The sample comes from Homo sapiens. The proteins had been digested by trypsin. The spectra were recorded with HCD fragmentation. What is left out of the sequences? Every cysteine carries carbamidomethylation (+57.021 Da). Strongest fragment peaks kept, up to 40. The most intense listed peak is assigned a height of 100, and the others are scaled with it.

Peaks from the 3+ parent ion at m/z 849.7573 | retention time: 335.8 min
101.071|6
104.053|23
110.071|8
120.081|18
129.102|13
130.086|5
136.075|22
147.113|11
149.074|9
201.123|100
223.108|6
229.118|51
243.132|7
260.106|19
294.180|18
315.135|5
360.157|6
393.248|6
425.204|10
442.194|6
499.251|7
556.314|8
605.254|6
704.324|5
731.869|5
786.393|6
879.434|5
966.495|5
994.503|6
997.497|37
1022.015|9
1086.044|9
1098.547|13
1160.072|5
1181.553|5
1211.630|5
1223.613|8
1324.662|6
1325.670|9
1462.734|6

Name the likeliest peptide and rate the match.
#1 DIMQQNLELHNLTPNTEYVFK (99%)

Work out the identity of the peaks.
{"immonium Q": 101.071, "immonium M": 104.053, "immonium H": 110.071, "immonium F": 120.081, "y(1)-H2O": 129.102, "y(1)-NH3": 130.086, "immonium Y": 136.075, "y(1)": 147.113, "a(2)": 201.123, "b(2)": 229.118, "internal LE": 243.132, "internal MQ": 260.106, "y(2)": 294.180, "b(3)": 360.157, "y(3)": 393.248, "internal PNTE": 442.194, "y(8)++": 499.251, "y(4)": 556.314, "internal PNTEY": 605.254, "internal PNTEYV": 704.324, "y(12)++": 731.869, "y(16)++": 966.495, "y(8)": 997.497, "y(17)-NH3++": 1022.015, "y(18)-NH3++": 1086.044, "y(9)": 1098.547, "y(19)++": 1160.072, "y(10)": 1211.630, "y(11)": 1325.670, "y(12)": 1462.734}

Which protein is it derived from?
Tripartite motif-containing protein 42 (TRIM42, Q8IWZ5), residues 658 to 678.

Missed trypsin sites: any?
Zero missed sites.

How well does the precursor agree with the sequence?
We calculate m/z 849.7565, so the error is +1.0 ppm.

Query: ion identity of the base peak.
The ion a(2) accounts for m/z 201.123: the first 2 residues (DI), charge 1+, minus CO.